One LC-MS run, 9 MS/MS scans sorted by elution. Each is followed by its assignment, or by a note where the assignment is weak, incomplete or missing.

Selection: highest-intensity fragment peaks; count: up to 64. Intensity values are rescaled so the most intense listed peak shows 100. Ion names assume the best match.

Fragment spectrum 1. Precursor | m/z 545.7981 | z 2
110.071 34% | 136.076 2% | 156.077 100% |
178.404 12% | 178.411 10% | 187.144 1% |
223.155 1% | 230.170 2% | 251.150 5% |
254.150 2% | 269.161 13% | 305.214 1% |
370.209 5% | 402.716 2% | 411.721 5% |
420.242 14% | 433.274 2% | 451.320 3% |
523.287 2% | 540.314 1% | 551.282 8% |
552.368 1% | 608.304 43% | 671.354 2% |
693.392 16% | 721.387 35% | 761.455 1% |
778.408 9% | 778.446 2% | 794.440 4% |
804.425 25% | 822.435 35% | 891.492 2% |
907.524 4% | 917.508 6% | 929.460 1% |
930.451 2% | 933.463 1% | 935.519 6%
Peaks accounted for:
mz,ion
156.077,y1
269.161,y2
370.209,y3
540.314,y5
671.354,y6
420.242,b1
551.282,b2
608.304,b3
721.387,b4
822.435,b5
935.519,b6
251.150,y2-H2O
804.425,b5-H2O
917.508,b6-H2O
523.287,a2
693.392,a4
794.440,a5
907.524,a6
110.071,imm H
305.214,cleaved tag
Shortlist:
  [+304.2071]-DMGITLH (near certain)

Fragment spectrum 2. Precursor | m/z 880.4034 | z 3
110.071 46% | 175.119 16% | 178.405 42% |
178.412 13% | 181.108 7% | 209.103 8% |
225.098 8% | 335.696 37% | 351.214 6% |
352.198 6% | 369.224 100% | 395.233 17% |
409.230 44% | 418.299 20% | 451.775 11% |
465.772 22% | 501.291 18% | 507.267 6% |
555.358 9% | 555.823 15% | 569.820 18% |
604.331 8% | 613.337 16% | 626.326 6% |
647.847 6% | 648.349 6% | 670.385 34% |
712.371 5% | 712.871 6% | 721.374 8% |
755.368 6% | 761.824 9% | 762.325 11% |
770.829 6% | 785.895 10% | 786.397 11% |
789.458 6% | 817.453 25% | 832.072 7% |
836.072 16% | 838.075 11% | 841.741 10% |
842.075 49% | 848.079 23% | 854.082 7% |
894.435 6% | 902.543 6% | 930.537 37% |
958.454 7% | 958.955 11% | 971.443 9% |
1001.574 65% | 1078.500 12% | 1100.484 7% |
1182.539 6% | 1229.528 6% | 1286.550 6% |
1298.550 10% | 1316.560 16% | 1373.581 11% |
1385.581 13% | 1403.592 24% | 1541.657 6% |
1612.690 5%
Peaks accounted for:
mz,ion
175.119,y1
369.224,y3
418.299,b1
555.358,b2
670.385,b3
335.696,b3^2
817.453,b4
409.230,b4^2
930.537,b5
465.772,b5^2
1001.574,b6
501.291,b6^2
569.820,b7^2
613.337,b8^2
721.374,b10^2
785.895,b11^2
958.454,b14^2
351.214,y3-H2O
352.198,y3-NH3
626.326,y6-H3PO4
755.368,y7-H3PO4
971.443,y9-H3PO4
1100.484,y10-H3PO4
1229.528,y11-H3PO4
1316.560,y12-H3PO4
1403.592,y13-H3PO4
770.829,y14-H3PO4^2
604.331,b8-H2O^2
647.847,b9-H2O^2
712.371,b10-H2O^2
789.458,a4
902.543,a5
181.108,int. AH-CO
209.103,int. AH
225.098,int. HS
110.071,imm H
648.349,b9-H2O^2 iso1
712.871,b10-H2O^2 iso1
786.397,b11^2 iso1
958.955,b14^2 iso1
Shortlist:
  [+304.2071]-LHDFLAHSSEESEETSS[+79.9663]PPR (very likely)
  [+304.2071]-LHDFLAHSSEESEETS[+79.9663]SPPR (long shot)
Same sequence; the site is what is uncertain.

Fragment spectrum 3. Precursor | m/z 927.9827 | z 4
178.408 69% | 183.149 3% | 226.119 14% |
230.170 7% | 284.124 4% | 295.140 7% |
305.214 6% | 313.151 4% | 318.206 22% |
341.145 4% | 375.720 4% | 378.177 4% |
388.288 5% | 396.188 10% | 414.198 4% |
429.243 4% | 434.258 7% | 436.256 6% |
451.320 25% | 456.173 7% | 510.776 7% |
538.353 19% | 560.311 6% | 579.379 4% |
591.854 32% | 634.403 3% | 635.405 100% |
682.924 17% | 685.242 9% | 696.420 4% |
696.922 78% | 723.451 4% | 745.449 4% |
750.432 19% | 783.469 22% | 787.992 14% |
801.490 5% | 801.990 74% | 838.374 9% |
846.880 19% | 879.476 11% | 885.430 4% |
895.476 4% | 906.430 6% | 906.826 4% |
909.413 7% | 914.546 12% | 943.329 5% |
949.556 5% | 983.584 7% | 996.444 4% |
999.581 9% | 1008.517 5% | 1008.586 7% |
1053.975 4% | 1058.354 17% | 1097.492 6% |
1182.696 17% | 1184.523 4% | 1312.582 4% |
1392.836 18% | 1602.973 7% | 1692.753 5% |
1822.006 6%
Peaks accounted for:
mz,ion
451.320,y1
538.353,y2
635.405,y3
318.206,y3^2
750.432,y4
375.720,y4^2
879.476,y5
1008.517,y6
1692.753,y13
846.880,y13^2
434.258,b1
1182.696,b5
591.854,b5^2
1392.836,b7
696.922,b7^2
745.449,b8^2
1602.973,b9
801.990,b9^2
914.546,b11^2
1008.586,b13^2
838.374,y13-NH3^2
996.444,y16-NH3^2
949.556,b12-NH3^2
999.581,b13-H2O^2
226.119,int. PQ
284.124,int. PGE
295.140,int. PQS-H2O
313.151,int. PQS
341.145,int. PGEG
414.198,int. PQST
436.256,int. PLPQ
456.173,int. PGEGD
305.214,cleaved tag
Shortlist:
  [+304.2071]-EQSTK[+304.2071]PIPLPQSTPGEGDNDEEDPSK[+304.2071] with an M+1 precursor (near certain)

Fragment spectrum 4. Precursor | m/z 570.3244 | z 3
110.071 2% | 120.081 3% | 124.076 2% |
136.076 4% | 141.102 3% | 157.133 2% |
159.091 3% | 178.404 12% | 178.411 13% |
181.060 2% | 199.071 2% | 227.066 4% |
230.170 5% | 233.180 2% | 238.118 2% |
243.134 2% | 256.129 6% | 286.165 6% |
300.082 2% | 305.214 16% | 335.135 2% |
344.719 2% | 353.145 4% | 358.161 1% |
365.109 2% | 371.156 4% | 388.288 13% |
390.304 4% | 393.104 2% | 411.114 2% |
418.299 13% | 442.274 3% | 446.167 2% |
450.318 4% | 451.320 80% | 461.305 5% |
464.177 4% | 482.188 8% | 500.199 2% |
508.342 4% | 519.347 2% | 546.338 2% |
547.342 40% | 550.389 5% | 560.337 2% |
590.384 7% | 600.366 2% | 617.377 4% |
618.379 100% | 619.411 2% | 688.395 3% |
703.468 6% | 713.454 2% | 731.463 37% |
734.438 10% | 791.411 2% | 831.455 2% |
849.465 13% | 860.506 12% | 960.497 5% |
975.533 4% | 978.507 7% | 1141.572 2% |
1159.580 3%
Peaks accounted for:
mz,ion
451.320,y1
550.389,y2
619.411,y3
734.438,y4
849.465,y5
978.507,y6
418.299,b1
547.342,b2
618.379,b3
731.463,b4
860.506,b5
975.533,b6
1159.580,b8
831.455,y5-H2O
960.497,y6-H2O
600.366,b3-H2O
713.454,b4-H2O
1141.572,b8-H2O
390.304,a1
519.347,a2
590.384,a3
703.468,a4
243.134,int. IE
300.082,int. DDS[-18.0106]
358.161,int. IED
305.214,cleaved tag
Shortlist:
  [+304.2071]-LEAIEDDS[-18.0106]VK[+304.2071] (likely)
  [+304.2071]-LEAIEDD[-18.0106]SVK[+304.2071] (long shot)
Same sequence; the site is what is uncertain.

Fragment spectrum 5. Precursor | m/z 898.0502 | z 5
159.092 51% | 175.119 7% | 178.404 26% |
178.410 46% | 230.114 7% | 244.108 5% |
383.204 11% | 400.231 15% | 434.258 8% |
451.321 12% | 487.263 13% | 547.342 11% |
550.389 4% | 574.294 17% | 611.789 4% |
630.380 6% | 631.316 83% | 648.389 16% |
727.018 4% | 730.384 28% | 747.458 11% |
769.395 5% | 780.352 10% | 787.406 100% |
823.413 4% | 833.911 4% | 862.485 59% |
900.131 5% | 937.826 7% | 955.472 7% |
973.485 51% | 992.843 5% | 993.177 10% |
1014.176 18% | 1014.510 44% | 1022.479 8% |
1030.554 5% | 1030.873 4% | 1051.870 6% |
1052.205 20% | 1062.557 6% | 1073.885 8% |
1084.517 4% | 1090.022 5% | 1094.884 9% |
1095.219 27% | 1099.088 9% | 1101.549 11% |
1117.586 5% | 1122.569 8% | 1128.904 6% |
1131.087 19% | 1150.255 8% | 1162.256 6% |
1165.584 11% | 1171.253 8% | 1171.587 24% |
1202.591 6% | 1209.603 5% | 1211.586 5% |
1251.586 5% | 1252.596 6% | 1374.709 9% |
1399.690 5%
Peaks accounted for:
mz,ion
175.119,y1
400.231,y3
487.263,y4
574.294,y5
631.316,y6
730.384,y7
787.406,y8
973.485,y9
1101.549,y10
1202.591,y11
434.258,b1
547.342,b2
648.389,b3
747.458,b4
862.485,b5
1374.709,b11
1062.557,b17^2
1131.087,b18^2
1014.176,b25^3
1051.870,b26^3
1094.884,b27^3
1171.253,b29^3
383.204,y3-NH3
769.395,y8-H2O
955.472,y9-H2O
1084.517,y10-NH3
630.380,b3-H2O
1122.569,b18-NH3^2
230.114,int. TQ
244.108,int. WG
159.092,imm W
1014.510,b25^3 iso1
1052.205,b26^3 iso1
1095.219,b27^3 iso1
1171.587,b29^3 iso1
Shortlist:
  [+304.2071]-ELTVDPTAAGDVRPIM[+15.9949]HHPPNQIDDLETQWGVGSSPQR with an M+2 precursor (toss-up)
  [+304.2071]-ELTVDPTAAGDVRPIM[+15.9949]HHPPN[+0.9840]QIDDLETQWGVGSSPQR with an M+1 precursor (long shot)
  [+304.2071]-ELTVDPTAAGDVRPIM[+15.9949]HHPPNQ[+0.9840]IDDLETQWGVGSSPQR with an M+1 precursor (long shot)
The 1 Da shift has two readings: isotope or deamidation.

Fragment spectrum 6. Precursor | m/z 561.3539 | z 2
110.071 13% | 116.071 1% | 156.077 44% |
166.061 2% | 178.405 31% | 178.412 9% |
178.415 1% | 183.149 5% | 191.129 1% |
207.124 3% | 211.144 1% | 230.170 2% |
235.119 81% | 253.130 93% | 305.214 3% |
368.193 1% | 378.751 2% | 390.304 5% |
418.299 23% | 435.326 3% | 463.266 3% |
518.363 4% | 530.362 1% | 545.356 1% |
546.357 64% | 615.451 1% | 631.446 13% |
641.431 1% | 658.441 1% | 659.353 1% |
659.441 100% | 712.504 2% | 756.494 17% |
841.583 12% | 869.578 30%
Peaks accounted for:
mz,ion
156.077,y1
253.130,y2
463.266,y4
418.299,b1
546.357,b2
659.441,b3
756.494,b4
869.578,b5
235.119,y2-H2O
641.431,b3-H2O
390.304,a1
518.363,a2
631.446,a3
841.583,a5
183.149,int. IP-CO
211.144,int. IP
110.071,imm H
305.214,cleaved tag
Shortlist:
  [+304.2071]-LQIPIPH (near certain)

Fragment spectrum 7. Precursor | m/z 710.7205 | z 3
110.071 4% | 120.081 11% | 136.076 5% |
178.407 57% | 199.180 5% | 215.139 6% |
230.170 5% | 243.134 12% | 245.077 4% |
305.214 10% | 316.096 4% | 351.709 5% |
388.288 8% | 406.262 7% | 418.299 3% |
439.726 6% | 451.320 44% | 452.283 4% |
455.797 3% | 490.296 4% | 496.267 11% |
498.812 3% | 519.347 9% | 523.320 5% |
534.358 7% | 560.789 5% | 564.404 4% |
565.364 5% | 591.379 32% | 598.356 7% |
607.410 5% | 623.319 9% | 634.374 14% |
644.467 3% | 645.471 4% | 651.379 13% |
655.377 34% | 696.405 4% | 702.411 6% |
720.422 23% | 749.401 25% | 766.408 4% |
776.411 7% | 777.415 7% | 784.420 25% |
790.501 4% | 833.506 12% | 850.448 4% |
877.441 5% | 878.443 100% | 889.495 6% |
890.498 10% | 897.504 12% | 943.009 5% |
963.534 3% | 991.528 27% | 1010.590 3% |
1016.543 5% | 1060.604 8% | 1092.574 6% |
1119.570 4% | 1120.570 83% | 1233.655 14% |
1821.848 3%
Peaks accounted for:
mz,ion
451.320,y1
598.356,y2
655.377,y3
784.420,y4
897.504,y5
1010.590,y6
406.262,b1
519.347,b2
634.374,b3
749.401,b4
878.443,b5
991.528,b6
1120.570,b7
1233.655,b8
534.358,y2-CH4SO
591.379,y3-CH4SO
720.422,y4-CH4SO
766.408,y4-H2O
833.506,y5-CH4SO
850.448,a5
963.534,a6
1092.574,a7
215.139,int. EL-CO
243.134,int. EL
245.077,int. DE
305.214,cleaved tag
Shortlist:
  [+304.2071]-TLN[+0.9840]DELEIIEGM[+15.9949]K[+304.2071] (near certain)

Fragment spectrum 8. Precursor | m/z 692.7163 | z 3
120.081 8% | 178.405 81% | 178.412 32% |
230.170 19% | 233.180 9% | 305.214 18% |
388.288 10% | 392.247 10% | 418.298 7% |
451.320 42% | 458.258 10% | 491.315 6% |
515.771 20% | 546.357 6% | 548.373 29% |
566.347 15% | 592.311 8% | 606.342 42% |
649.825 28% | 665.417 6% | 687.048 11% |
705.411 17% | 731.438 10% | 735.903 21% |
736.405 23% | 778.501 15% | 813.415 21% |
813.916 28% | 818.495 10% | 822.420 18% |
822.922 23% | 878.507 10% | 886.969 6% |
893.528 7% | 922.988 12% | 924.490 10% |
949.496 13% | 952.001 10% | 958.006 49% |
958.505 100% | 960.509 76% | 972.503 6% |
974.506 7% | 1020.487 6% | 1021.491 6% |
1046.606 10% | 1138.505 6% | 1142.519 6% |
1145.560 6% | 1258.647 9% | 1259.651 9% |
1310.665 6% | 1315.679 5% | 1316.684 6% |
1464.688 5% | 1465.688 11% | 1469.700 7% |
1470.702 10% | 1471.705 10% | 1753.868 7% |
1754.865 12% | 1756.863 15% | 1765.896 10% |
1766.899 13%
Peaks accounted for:
mz,ion
451.320,y1
566.347,y2
665.417,y3
778.501,y4
458.258,y5^2
515.771,y6^2
1145.560,y7
1258.647,y8
735.903,y10^2
392.247,b1
491.315,b2
606.342,b3
705.411,b4
818.495,b5
1046.606,b7
305.214,cleaved tag
736.405,y10^2 iso1
1259.651,y8 iso1
Shortlist:
  [+304.2071]-SVDVILDDDLVDK[+304.2071] with a sodium ion in place of a proton (+21.982 Da) (unlocalised) (very likely)

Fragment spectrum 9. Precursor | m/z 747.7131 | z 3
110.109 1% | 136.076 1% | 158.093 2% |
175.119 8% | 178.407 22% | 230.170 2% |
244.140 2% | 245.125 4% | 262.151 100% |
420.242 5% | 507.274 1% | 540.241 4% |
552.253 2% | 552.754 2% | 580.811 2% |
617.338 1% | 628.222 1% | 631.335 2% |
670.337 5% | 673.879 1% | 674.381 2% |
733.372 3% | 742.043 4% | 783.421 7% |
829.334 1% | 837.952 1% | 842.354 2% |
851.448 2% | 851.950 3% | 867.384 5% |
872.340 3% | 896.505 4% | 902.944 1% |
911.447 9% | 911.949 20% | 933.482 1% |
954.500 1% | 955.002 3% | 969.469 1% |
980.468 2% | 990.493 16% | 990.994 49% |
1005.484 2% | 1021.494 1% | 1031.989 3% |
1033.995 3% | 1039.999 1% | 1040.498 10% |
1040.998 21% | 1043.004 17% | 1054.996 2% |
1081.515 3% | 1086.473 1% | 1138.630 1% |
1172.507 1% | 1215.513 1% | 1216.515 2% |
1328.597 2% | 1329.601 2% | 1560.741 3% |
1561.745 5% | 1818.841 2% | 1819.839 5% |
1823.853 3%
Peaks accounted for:
mz,ion
175.119,y1
262.151,y2
540.241,y4
867.384,y7
980.468,y8
1081.515,y9
911.447,y15^2
420.242,b1
507.274,b2
670.337,b3
783.421,b4
896.505,b5
158.093,y1-NH3
244.140,y2-H2O
245.125,y2-NH3
1215.513,y10-NH3
1328.597,y11-NH3
742.043,parent-NH3^3
136.076,imm Y
911.949,y15^2 iso1
1216.515,y10-NH3 iso1
1329.601,y11-NH3 iso1
Shortlist:
  [+304.2071]-DSYLILETLPTEYDSR with a sodium ion in place of a proton (+21.982 Da); the site is not settled (very likely)

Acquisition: Taxonomy: Homo sapiens. Protease for the digest: trypsin. Measured on Orbitrap Fusion Lumos (HCD).